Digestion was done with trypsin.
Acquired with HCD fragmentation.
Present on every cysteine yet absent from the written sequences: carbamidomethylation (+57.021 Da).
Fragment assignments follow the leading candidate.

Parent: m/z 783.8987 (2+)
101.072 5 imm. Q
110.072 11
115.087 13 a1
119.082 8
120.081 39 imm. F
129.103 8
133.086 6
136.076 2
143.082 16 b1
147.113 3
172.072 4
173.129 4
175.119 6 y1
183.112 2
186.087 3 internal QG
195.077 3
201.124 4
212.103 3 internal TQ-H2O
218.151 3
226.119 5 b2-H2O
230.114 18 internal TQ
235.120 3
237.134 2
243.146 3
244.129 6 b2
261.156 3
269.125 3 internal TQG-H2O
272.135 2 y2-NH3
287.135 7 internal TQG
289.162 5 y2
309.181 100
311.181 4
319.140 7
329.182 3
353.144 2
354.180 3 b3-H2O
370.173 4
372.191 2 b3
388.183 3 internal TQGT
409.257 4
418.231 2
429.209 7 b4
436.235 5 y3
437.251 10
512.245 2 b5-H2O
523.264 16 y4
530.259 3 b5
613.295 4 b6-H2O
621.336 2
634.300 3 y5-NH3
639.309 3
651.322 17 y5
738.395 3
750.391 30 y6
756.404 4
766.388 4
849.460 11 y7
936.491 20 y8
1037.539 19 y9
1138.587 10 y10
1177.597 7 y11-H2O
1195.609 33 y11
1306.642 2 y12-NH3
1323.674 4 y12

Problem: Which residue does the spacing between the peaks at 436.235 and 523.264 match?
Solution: A residue mass of 87.032, that of serine (S), matches the observed gap of 87.029.

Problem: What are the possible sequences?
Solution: [Carbamyl]-VTQGTTSVVQSFNR (85%) or something else (15%)

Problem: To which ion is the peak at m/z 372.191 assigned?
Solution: For m/z 372.191, the assignment is b3: the first 3 residues (VTQ), charge 1+.

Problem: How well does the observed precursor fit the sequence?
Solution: Compared with the calculated m/z (783.8972), the error amounts to +2.0 ppm.

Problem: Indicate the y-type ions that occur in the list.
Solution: y1, y2, y3, y4, y5, y6, y7, y8, y9, y10, y11 and y12.